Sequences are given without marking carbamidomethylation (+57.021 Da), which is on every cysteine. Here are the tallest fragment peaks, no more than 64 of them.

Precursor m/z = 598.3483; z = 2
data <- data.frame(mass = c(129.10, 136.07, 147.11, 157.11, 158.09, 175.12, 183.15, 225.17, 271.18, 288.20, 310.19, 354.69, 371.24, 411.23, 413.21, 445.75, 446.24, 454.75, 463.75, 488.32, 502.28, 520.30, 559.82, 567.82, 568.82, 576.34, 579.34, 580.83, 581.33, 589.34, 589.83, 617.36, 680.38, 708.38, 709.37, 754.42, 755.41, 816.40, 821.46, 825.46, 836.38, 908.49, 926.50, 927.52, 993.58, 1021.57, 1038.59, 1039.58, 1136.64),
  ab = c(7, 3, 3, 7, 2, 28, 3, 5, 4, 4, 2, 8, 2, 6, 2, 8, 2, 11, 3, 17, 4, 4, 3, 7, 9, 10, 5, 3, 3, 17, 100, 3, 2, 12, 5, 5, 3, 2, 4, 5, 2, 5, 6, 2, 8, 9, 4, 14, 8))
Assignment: RLTAHELSLR (confidence 0.99)
Calculated mass: 1194.6833 Da | Backbone bonds with an ion: 9 of 9 | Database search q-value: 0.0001 | Organism: Caenorhabditis elegans | Precursor neutral mass: 1194.682 Da
Annotated peaks:
* 589.83 = parent-NH3^2
* 175.12 = y_1
* 589.34 = parent-H2O^2
* 488.32 = y_4
* 1039.58 = y_9
* 708.38 = b_6
* 454.75 = b_8^2
* 1021.57 = b_9
* 445.75 = b_8-H2O^2
* 993.58 = a_9
* 354.69 = b_6^2
* 157.11 = y_1-H2O
* 926.50 = y_8
* 411.23 = b_7^2
* 908.49 = b_8
* 579.34 = b_5
* 754.42 = y_6
* 825.46 = y_7
* 520.30 = y_9^2
* 502.28 = b_9-H2O^2
* 288.20 = y_2
* 821.46 = b_7
* 271.18 = y_2-NH3
* 463.75 = y_8^2
* 617.36 = y_5
* 680.38 = a_6
* 158.09 = y_1-NH3
* 371.24 = b_3
* 446.24 = b_8-NH3^2

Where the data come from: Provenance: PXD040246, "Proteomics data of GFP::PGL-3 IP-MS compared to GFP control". The sample was prepared from Caenorhabditis elegans. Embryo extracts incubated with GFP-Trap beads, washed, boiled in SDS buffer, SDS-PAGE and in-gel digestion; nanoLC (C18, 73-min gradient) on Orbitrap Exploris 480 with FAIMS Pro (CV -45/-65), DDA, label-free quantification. Experimental condition: material: embryos; treatment: heat stress (26 °C); extract: GFP-Trap immunoprecipitation. For digestion, trypsin was used. Fragmentation was carried out by HCD, with Orbitrap Exploris 480 as the instrument.